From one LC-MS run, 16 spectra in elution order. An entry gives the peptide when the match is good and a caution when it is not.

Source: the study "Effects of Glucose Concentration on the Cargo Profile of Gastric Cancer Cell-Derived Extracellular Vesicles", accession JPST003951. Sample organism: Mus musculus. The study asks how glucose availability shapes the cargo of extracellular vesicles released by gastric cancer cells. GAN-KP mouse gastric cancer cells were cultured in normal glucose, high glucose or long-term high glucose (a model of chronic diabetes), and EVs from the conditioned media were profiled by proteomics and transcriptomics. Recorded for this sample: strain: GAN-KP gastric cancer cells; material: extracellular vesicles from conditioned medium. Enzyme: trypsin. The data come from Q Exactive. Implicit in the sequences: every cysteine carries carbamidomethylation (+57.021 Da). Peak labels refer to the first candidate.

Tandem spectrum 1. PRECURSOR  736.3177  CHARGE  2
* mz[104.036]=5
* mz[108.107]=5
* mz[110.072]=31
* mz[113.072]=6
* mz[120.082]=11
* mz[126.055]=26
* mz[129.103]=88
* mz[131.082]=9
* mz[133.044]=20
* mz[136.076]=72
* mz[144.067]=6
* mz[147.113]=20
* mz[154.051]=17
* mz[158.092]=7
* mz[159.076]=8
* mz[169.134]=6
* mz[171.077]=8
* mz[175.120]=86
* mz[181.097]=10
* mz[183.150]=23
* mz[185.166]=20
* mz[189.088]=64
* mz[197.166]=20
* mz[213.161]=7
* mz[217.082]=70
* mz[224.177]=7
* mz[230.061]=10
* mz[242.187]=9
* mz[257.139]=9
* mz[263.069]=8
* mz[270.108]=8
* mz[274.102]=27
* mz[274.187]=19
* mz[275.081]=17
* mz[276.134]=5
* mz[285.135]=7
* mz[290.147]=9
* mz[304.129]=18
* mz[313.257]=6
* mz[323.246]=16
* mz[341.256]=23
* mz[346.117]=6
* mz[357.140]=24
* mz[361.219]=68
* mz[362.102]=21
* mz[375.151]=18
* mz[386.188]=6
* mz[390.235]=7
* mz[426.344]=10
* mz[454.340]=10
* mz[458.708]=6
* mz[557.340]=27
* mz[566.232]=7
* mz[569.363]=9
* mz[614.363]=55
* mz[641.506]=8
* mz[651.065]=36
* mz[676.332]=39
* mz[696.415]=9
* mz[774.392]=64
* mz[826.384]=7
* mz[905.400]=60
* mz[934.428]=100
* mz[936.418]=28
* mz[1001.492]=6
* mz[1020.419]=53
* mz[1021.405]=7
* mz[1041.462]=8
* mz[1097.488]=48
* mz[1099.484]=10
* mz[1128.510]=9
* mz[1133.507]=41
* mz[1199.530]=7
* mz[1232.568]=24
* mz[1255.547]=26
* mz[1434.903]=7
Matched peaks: 175.12 [y1 +R] | 274.19 [y2 +V] | 361.22 [y3 +S] | 557.34 [y5 +PV] | 614.36 [y6 +G] | 774.39 [y7 +C] | 934.43 [y8 +C] | 1097.49 [y9 +Y] | 1255.55 [y11 +GT] | 217.08 [b2 +SE] | 274.10 [b3 +G] | 375.15 [b4 +T] | 158.09 [y1-NH3] | 458.71 [y8-H2O 2+] | 357.14 [b4-H2O] | 189.09 [a2] | 131.08 [int. GT-CO] | 159.08 [int. GT] | 133.04 [immonium C(cam)] | 136.08 [immonium Y]
Suggested sequence: SEGTYCCGPVSVR
Probability correct: 99%
Taxon: Mus musculus

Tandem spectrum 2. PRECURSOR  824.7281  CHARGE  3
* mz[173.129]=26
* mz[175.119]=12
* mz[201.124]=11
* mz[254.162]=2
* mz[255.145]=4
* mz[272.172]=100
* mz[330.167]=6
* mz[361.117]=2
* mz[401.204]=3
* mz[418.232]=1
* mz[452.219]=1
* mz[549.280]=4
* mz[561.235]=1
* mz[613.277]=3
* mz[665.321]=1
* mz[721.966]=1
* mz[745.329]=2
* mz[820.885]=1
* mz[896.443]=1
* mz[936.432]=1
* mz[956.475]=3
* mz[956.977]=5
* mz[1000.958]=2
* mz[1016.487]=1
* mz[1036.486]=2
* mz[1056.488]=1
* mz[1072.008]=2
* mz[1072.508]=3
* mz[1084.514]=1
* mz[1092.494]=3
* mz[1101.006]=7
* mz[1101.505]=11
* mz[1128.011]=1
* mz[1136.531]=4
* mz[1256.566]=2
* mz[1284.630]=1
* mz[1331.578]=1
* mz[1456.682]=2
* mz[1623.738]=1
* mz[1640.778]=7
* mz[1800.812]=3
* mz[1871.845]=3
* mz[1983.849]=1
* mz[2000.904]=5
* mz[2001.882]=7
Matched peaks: 175.12 [y1 +R] | 272.17 [y2 +P] | 1016.49 [y8] | 956.48 [y16 2+] | 1036.49 [y17 2+ +C] | 1072.01 [y18 2+ +A] | 1136.53 [y19 2+ +E] | 201.12 [b2 +TV] | 330.17 [b3 +E] | 401.20 [b4 +A] | 561.24 [b5 +C] | 1284.63 [b11] | 1456.68 [b13 +GD] | 1101.01 [b19 2+] | 254.16 [y2-H2O] | 255.15 [y2-NH3] | 1128.01 [y19-NH3 2+] | 1092.49 [b19-NH3 2+] | 173.13 [a2] | 361.12 [int. EAC] | 956.98 [y16 2+ 13C] | 1072.51 [y18 2+ 13C] | 1101.51 [b19 2+ 13C]
Suggested sequence: TVEACPVIREEGDNCQVKDPR
Probability correct: 90%
Taxon: Mus musculus

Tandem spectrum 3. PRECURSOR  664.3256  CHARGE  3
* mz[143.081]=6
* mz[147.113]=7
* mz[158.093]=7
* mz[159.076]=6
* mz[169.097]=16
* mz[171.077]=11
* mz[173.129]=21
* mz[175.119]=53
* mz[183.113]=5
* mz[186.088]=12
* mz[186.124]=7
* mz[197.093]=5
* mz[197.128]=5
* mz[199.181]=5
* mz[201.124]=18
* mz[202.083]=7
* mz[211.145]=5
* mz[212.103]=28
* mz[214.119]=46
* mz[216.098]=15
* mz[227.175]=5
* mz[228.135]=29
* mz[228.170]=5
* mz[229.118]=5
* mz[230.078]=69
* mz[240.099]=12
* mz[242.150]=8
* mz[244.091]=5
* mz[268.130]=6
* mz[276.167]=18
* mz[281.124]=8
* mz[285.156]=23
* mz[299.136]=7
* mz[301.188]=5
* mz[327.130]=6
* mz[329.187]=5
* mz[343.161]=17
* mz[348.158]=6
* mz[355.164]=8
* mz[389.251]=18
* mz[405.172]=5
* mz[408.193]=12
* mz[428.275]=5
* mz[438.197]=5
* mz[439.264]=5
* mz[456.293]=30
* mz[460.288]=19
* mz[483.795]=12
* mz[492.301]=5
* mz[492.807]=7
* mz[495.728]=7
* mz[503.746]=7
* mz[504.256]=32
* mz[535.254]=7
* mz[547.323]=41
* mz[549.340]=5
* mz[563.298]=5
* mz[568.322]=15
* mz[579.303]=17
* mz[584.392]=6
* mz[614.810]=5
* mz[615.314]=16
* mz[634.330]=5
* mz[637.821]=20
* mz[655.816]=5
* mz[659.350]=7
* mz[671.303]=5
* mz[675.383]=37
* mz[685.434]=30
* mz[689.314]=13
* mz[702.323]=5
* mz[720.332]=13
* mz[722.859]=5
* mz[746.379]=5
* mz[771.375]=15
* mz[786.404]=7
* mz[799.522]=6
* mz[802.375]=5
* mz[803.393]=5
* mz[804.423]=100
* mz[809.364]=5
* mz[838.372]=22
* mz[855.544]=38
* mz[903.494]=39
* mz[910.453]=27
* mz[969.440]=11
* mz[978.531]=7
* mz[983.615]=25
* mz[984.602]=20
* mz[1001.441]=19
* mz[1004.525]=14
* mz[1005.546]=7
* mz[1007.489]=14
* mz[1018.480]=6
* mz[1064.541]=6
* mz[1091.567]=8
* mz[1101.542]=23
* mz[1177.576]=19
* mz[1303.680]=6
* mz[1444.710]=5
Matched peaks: 175.12 [y1 +R] | 276.17 [y2 +T] | 389.25 [y3 +L] | 460.29 [y4 +A] | 547.32 [y5 +S] | 675.38 [y6 +Q] | 804.42 [y7 +E] | 903.49 [y8 +V] | 1091.57 [y10 +ST] | 214.12 [b2 +VN] | 285.16 [b3 +A] | 689.31 [b7] | 158.09 [y1-NH3] | 329.19 [y6-H2O 2+] | 786.40 [y7-H2O] | 197.09 [b2-NH3] | 268.13 [b3-NH3] | 355.16 [b4-NH3] | 671.30 [b7-H2O] | 186.12 [a2] | 281.12 [int. PNS-H2O] | 299.14 [int. PNS] | 327.13 [int. DPN]
Suggested sequence: VNASTTDPNSTVEQSALTR
Probability correct: 99%
Taxon: Mus musculus

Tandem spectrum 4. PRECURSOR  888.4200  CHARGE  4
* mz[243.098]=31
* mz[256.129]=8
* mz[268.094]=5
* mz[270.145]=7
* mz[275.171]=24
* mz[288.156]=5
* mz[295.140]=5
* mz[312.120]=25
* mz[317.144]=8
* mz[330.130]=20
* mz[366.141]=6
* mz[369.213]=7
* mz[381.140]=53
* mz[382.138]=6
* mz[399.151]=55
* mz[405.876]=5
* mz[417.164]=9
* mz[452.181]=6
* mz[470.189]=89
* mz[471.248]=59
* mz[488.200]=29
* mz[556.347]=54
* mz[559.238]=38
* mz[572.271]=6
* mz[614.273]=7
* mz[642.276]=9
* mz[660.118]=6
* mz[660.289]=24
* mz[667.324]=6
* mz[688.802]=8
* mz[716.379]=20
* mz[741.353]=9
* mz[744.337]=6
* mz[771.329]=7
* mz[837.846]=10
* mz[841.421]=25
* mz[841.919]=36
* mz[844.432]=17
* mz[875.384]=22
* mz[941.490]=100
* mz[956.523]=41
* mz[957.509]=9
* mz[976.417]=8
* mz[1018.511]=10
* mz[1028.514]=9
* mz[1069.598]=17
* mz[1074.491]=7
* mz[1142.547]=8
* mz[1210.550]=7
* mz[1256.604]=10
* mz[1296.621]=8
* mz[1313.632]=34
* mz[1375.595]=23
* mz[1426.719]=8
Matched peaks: no assignments
Suggested sequence: no reliable match

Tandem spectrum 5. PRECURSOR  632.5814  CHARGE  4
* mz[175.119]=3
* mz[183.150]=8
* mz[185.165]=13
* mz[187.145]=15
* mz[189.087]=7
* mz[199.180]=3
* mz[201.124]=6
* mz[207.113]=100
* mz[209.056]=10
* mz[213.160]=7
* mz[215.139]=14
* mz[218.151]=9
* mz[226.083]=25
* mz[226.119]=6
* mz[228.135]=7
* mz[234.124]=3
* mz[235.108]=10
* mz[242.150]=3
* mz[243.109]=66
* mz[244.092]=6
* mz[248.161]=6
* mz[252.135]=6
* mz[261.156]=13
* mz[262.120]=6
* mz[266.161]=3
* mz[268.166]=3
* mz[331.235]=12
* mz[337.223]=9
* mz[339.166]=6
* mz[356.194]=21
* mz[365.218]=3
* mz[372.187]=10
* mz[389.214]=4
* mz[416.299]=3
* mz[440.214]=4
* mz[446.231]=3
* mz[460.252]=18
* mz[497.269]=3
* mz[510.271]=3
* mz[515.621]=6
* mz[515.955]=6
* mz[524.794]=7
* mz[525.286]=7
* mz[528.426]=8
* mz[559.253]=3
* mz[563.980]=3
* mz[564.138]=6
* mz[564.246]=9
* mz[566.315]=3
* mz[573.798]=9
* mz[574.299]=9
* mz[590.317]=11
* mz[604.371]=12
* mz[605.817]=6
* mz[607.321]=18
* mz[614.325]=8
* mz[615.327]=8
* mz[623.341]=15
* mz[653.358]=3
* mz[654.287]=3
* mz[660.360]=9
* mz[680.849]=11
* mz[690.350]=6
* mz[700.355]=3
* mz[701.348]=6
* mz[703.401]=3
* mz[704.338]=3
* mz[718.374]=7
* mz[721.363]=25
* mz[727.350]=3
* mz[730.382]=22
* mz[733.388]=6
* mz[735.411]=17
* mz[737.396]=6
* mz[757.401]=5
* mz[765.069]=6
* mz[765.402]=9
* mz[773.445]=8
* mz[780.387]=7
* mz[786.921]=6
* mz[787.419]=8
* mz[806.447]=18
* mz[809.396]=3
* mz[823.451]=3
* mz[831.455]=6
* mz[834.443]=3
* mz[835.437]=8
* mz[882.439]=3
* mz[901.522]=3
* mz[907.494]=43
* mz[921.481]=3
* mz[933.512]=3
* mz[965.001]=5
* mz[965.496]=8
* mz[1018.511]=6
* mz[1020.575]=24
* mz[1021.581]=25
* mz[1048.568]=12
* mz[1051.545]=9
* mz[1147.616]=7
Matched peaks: 261.16 [y2 +NK] | 389.21 [y3 +Q] | 460.25 [y4 +A] | 607.32 [y5 +F] | 721.36 [y6 +N] | 834.44 [y7 +I] | 933.51 [y8 +V] | 1147.62 [y10 +VD] | 574.30 [y10 2+] | 757.40 [y13 2+ +THK] | 965.00 [y17 2+] | 765.07 [y21 3+] | 235.11 [b2 +SF] | 372.19 [y3-NH3] | 704.34 [y6-NH3] | 882.44 [b9-NH3] | 207.11 [a2] | 252.14 [int. PGP] | 268.17 [int. GPL] | 365.22 [int. PGPL] | 765.40 [y21 3+ 13C] | 965.50 [y17 2+ 13C]
Suggested sequence: SFPGPLGKDDTHKVDVINFAQNK
Probability correct: 99%
Taxon: Mus musculus

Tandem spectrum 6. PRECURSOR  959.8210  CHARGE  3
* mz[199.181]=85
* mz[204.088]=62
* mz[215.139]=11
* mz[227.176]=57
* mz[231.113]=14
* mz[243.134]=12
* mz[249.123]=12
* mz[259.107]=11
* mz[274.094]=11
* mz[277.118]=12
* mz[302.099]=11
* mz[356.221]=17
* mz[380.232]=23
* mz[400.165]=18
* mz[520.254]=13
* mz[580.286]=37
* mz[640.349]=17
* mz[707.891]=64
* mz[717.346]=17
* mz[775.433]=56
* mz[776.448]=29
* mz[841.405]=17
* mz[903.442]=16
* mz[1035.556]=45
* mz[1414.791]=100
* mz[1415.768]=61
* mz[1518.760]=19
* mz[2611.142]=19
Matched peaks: 775.43 [y7] | 1035.56 [y9 +PY] | 1414.79 [y13] | 707.89 [y13 2+] | 227.18 [b2 +LL] | 356.22 [b3 +E] | 199.18 [a2] | 215.14 [int. LE-CO] | 243.13 [int. LE] | 249.12 [int. EF-CO] | 259.11 [int. EF-H2O] | 277.12 [int. EF] | 380.23 [int. PPGK] | 640.35 [int. PPGKPY]
Suggested sequence: LLEFDSTNASEGAQPPGKPYPPYSLAK
Probability correct: 60%

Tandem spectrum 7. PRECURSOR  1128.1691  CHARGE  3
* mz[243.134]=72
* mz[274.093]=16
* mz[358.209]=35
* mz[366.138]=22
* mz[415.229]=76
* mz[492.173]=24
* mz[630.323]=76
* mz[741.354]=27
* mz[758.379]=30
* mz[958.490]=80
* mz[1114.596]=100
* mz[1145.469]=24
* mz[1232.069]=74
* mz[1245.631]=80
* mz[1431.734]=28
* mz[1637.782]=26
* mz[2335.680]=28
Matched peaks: 358.21 [y4] | 415.23 [y5 +G] | 630.32 [y7 +SQ] | 758.38 [y8 +Q] | 958.49 [y10 +TV] | 1114.60 [y12 +GV] | 1245.63 [y13 +M] | 1232.07 [y23 2+] | 243.13 [b2 +IE] | 741.35 [y8-NH3] | 492.17 [int. FDND]
Suggested sequence: IEFDNDADPMSESKEDQWMGVTVQSQGPGGK
Probability correct: 90%
Taxon: Mus musculus

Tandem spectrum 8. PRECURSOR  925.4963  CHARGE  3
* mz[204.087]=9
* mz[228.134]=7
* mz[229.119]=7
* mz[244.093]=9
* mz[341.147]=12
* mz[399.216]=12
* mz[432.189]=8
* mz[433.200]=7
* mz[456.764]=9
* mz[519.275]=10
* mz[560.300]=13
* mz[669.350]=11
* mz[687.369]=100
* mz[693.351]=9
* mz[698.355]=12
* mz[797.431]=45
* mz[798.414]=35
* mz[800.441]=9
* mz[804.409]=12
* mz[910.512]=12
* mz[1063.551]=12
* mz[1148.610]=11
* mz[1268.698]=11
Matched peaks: no assignments
Suggested sequence: unknown

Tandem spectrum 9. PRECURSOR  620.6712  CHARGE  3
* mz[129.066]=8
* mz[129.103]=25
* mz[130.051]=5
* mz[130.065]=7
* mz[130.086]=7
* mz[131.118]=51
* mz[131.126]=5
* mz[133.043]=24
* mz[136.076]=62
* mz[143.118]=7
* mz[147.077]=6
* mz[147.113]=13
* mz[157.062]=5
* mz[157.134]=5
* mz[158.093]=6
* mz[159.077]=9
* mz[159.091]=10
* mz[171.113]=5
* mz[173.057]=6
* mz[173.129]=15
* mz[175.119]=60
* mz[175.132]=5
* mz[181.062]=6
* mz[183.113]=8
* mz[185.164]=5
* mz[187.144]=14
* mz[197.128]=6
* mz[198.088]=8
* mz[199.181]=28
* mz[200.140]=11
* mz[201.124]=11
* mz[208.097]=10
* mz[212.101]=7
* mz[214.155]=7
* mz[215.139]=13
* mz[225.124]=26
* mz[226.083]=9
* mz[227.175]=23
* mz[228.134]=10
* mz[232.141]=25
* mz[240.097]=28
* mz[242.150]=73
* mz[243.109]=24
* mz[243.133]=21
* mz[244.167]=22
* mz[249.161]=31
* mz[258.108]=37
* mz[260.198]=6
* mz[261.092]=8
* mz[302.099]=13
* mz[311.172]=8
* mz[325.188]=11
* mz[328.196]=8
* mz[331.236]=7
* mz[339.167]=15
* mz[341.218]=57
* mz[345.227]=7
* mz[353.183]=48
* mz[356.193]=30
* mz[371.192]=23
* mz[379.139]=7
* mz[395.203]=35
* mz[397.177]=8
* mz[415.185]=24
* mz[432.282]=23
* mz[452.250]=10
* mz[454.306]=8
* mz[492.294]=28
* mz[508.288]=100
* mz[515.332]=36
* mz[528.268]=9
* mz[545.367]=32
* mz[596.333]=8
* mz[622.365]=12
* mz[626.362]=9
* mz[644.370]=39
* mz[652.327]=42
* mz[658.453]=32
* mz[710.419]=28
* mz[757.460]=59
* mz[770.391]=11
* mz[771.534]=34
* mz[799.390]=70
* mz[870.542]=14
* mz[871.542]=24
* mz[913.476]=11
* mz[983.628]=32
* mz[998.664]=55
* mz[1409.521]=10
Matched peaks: 175.12 [y1 +R] | 232.14 [y2 +G] | 395.20 [y3 +Y] | 508.29 [y4 +L] | 171.11 [b2 +IG] | 415.19 [b4 +DE] | 528.27 [b5 +L] | 770.39 [b7 +LE] | 158.09 [y1-NH3] | 397.18 [b4-H2O] | 143.12 [a2] | 136.08 [immonium Y]
Suggested sequence: IGDELLEINNQILYGR
Probability correct: 99%
Taxon: Mus musculus

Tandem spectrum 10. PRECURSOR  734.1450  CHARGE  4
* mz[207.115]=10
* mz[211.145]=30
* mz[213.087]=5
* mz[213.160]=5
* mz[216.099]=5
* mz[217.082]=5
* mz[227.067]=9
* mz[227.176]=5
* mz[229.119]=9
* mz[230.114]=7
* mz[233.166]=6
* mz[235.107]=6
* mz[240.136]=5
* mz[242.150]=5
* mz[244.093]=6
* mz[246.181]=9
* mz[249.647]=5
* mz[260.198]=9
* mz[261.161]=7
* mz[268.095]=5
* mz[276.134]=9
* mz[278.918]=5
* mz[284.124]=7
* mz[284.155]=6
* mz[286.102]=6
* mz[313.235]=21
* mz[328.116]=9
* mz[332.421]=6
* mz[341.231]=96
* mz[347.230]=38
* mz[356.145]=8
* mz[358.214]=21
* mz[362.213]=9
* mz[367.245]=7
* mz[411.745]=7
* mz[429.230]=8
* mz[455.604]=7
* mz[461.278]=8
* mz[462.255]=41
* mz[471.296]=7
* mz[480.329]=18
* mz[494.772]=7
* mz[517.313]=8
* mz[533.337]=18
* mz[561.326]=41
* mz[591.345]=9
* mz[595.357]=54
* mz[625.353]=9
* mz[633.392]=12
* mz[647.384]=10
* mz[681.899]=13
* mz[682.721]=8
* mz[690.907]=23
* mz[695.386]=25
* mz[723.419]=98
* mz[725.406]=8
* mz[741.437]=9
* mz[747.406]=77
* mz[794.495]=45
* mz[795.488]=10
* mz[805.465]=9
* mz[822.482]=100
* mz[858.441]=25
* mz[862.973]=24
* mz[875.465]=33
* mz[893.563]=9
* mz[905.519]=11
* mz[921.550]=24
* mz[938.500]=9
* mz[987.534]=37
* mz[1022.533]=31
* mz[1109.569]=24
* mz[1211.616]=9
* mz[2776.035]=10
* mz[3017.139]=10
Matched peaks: 260.20 [y2 +LK] | 347.23 [y3 +S] | 462.26 [y4 +D] | 561.33 [y5 +V] | 747.41 [y6 +W] | 875.47 [y7 +Q] | 1022.53 [y8 +F] | 1109.57 [y9 +S] | 341.23 [b3 +RAI] | 695.39 [b6 +PQE] | 517.31 [b9 2+ +KPI] | 647.38 [b11 2+ +FL] | 690.91 [b12 2+ +S] | 858.44 [y7-NH3] | 429.23 [y7-H2O 2+] | 805.47 [b7-H2O] | 681.90 [b12-H2O 2+] | 313.24 [a3] | 358.21 [int. PIF] | 461.28 [int. IFLS] | 471.30 [int. PIFL]
Suggested sequence: RAIPQEKPIFLSVEDTSFQWVDSLK
Probability correct: 99%
Taxon: Mus musculus

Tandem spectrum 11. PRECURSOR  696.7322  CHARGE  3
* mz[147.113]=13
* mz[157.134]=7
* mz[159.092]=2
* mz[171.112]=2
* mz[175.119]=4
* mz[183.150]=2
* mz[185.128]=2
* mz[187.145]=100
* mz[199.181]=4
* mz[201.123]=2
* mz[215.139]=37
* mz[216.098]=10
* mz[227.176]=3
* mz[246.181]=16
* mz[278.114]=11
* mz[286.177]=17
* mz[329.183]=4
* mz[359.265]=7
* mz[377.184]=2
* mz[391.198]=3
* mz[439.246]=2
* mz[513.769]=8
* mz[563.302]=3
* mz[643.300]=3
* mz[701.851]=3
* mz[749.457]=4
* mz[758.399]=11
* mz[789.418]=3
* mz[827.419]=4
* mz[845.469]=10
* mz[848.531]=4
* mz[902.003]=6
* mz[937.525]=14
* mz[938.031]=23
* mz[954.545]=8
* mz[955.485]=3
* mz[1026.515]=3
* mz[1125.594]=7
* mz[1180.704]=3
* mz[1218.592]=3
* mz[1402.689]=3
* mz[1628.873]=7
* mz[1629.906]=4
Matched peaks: 147.11 [y1 +K] | 246.18 [y2 +V] | 359.27 [y3 +L] | 749.46 [y6 +YNL] | 848.53 [y7 +V] | 845.47 [y14 2+] | 902.00 [y15 2+ +L] | 937.53 [y16 2+ +A] | 215.14 [b2 +TL] | 286.18 [b3 +A] | 187.15 [a2] | 157.13 [int. LA-CO] | 171.11 [int. AV] | 185.13 [int. LA] | 199.18 [int. LL-CO] | 227.18 [int. LL] | 278.11 [int. YN] | 377.18 [int. VYN] | 391.20 [int. YNL] | 938.03 [y16 2+ 13C]
Suggested sequence: TLALLDREEQAVYNLLVK
Probability correct: 90%
Taxon: Mus musculus

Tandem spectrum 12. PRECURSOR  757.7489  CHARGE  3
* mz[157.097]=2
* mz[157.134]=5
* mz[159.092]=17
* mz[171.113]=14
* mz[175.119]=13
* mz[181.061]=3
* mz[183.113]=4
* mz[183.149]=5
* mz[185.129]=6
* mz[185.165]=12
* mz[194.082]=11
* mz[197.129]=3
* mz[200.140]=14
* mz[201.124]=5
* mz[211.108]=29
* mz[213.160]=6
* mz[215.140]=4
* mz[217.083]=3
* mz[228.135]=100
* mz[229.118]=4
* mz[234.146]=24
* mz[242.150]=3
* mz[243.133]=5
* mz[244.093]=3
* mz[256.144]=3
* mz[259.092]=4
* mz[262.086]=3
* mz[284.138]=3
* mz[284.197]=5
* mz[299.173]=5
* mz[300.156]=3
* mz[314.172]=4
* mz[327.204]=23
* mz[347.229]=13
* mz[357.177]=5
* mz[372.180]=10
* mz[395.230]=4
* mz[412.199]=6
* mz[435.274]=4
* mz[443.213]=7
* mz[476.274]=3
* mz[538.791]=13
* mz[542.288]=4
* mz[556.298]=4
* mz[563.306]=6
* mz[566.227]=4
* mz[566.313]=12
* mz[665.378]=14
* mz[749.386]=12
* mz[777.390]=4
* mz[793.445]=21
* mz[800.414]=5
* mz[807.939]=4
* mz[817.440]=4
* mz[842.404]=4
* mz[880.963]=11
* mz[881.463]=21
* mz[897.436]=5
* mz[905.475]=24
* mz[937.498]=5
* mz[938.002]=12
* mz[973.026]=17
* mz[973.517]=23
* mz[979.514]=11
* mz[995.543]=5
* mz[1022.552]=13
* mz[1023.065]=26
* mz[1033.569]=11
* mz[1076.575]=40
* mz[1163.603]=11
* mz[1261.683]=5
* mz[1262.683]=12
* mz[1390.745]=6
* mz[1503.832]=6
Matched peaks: 234.15 [y2 +SK] | 347.23 [y3 +L] | 476.27 [y4 +E] | 563.31 [y5 +S] | 749.39 [y6 +W] | 905.48 [y8 +GV] | 1033.57 [y9 +K] | 1261.68 [y11 +DL] | 880.96 [y15 2+] | 937.50 [y16 2+ +L] | 973.03 [y17 2+ +A] | 1022.55 [y18 2+ +V] | 228.14 [b2 +VQ] | 327.20 [b3 +V] | 211.11 [b2-NH3] | 200.14 [a2] | 157.10 [int. GV] | 157.13 [int. AL-CO] | 171.11 [int. VA] | 183.11 [int. LS-H2O] | 185.13 [int. AL] | 201.12 [int. LS] | 215.14 [int. LE-CO] | 217.08 [int. SE] | 229.12 [int. DL] | 242.15 [int. LQ] | 243.13 [int. LE] | 244.09 [int. QD] | 259.09 [int. EE] | 284.20 [int. VAL] | 299.17 [int. QVA] | 314.17 [int. ALE] | 357.18 [int. LQD] | 372.18 [int. LEE] | 443.21 [int. ALEE] | 159.09 [immonium W] | 881.46 [y15 2+ 13C]
Suggested sequence: VQVALEELQDLKGVWSELSK
Probability correct: 99%
Taxon: Mus musculus

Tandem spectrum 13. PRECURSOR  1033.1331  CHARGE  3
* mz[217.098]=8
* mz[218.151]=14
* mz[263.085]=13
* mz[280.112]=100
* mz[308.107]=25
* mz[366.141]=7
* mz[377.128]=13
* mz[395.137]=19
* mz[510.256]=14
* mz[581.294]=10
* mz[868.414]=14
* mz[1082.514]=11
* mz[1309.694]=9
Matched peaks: 218.15 [y2 +AK] | 510.26 [y4 +YE] | 581.29 [y5 +A] | 868.41 [y7 +TW] | 1082.51 [y9 +DV] | 1309.69 [y11 +VK] | 308.11 [b2 +CF] | 395.14 [b3 +S] | 377.13 [b3-H2O] | 280.11 [a2]
Suggested sequence: CFSTTDTECDLTDEIVKDVTWAYEAK
Probability correct: 90%
Taxon: Mus musculus

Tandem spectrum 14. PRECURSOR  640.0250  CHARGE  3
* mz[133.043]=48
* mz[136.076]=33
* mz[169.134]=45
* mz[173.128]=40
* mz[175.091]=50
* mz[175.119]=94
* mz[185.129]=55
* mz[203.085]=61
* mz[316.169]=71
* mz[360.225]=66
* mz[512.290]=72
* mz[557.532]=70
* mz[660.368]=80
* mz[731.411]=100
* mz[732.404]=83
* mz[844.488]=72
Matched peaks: 360.23 [y3 +NVK] | 660.37 [y6 +SNV] | 731.41 [y7 +A] | 844.49 [y8 +L] | 203.09 [b2 +MA] | 316.17 [b3 +L] | 512.29 [b5-H2O] | 175.09 [a2] | 185.13 [int. AL] | 133.04 [immonium C(cam)]
Suggested sequence: MALLTLLCSALASNVNVK
Probability correct: 90%
Taxon: Mus musculus

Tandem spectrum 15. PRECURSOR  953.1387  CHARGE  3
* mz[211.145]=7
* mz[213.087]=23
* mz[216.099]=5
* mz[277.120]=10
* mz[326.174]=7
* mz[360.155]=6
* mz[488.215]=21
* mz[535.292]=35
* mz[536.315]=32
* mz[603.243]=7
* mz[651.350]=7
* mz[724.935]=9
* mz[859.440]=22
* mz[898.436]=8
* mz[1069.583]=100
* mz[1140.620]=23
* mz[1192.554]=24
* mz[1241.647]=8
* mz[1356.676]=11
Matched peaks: 536.32 [y4] | 651.35 [y5 +D] | 859.44 [y7 +AH] | 1069.58 [y9 +PL] | 535.29 [y9 2+] | 1140.62 [y10 +A] | 1241.65 [y11 +T] | 211.15 [b2 +LP] | 326.17 [b3 +D] | 1192.55 [b10] | 898.44 [b8-H2O] | 213.09 [int. PD] | 216.10 [int. NT] | 277.12 [int. FE] | 360.16 [int. PDF] | 488.22 [int. PDFQ] | 603.24 [int. PDFQD]
Suggested sequence: LPDFQDSIFEYFNTAPLAHDLTFR
Probability correct: 90%
Taxon: Mus musculus

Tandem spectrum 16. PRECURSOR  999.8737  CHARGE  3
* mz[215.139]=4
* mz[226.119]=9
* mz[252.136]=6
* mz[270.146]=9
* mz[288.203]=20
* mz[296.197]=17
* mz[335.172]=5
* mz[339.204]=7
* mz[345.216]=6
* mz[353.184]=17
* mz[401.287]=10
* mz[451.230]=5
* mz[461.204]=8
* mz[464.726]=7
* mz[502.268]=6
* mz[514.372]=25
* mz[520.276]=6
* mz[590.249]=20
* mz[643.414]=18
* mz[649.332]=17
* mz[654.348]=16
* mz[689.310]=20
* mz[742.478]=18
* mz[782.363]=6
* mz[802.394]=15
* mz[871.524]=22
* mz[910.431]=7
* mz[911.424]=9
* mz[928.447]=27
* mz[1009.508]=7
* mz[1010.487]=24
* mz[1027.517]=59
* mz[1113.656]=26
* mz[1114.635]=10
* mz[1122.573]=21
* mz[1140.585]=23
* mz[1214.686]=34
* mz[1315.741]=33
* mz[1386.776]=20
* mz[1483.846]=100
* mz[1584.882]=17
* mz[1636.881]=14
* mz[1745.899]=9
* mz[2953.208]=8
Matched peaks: 288.20 [y2 +LR] | 401.29 [y3 +L] | 514.37 [y4 +L] | 643.41 [y5 +E] | 742.48 [y6 +V] | 871.52 [y7 +E] | 1113.66 [y9 +IE] | 1214.69 [y10 +T] | 1315.74 [y11 +T] | 1386.78 [y12 +A] | 1483.85 [y13 +P] | 1584.88 [y14 +T] | 226.12 [b2 +QP] | 339.20 [b3 +L] | 928.45 [b8] | 1027.52 [b9 +V] | 1140.59 [b10 +L] | 520.28 [b5-NH3] | 782.36 [b7-NH3] | 910.43 [b8-H2O] | 911.42 [b8-NH3] | 1009.51 [b9-H2O] | 1010.49 [b9-NH3] | 1122.57 [b10-H2O] | 215.14 [int. TI] | 252.14 [int. TPA-H2O] | 270.15 [int. TPA] | 461.20 [int. PTFD] | 590.25 [int. PTFDE] | 689.31 [int. PTFDEV]
Suggested sequence: QPLPTFDEVLLCTPATTIEEVELLLR
Probability correct: 99%
Taxon: Mus musculus